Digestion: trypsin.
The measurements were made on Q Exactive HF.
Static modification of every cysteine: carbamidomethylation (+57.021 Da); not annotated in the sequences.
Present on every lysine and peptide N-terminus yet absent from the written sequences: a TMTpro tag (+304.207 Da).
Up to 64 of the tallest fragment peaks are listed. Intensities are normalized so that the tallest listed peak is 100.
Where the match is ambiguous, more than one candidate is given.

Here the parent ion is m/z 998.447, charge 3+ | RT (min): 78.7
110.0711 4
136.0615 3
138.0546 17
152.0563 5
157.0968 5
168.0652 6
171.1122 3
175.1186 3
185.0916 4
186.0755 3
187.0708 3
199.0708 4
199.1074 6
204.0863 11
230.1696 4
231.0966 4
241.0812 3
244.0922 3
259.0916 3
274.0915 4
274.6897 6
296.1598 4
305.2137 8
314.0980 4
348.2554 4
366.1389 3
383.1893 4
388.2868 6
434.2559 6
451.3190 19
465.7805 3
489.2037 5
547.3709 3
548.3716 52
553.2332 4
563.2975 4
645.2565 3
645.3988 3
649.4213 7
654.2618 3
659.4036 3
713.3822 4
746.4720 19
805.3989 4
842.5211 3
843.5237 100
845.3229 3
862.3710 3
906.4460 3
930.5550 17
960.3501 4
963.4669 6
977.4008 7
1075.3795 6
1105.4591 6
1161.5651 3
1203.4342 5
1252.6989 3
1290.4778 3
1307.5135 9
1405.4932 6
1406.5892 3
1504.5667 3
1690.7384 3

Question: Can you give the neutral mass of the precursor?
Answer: 2992.319 Da, from (m/z − 1.00728) × 3.

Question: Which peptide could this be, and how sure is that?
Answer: EES(ph)DDDQSDVDDTEVSPPTPK
Match confidence: 99%

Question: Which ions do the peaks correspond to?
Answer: 843.5237 y5; 548.3716 y2; 746.4720 y4; 451.3190 y1; 930.5550 y6; 1307.5135 b9-H3PO4; 305.2137 intact tag; 649.4213 y3; 977.4008 b6-H3PO4; 1105.4591 b7-H3PO4; 1405.4932 b9; 1075.3795 b6; 434.2559 b1; 274.6897 y2++; 199.1074 int PT; 157.0968 int SP-CO; 1203.4342 b7; 185.0916 int SP; 231.0966 int TE; 296.1598 int PPT; 563.2975 b2; 960.3501 b5; 383.1893 int SPPT; 1406.5892 b10-H3PO4; 862.3710 b5-H3PO4; 1504.5667 b10; 465.7805 y6++; 845.3229 b4; 171.1122 int PT-CO; 1290.4778 b8; 244.0922 int DQ

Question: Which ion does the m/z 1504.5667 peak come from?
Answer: m/z 1504.5667 corresponds to b10, i.e. the first 10 residues (EESDDDQSDV), charge 1+.

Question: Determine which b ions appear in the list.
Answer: b1, b2, b4, b5, b6, b7, b8, b9 and b10.

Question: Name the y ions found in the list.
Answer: y1, y2, y3, y4, y5 and y6.

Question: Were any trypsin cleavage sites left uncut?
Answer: Count: 0.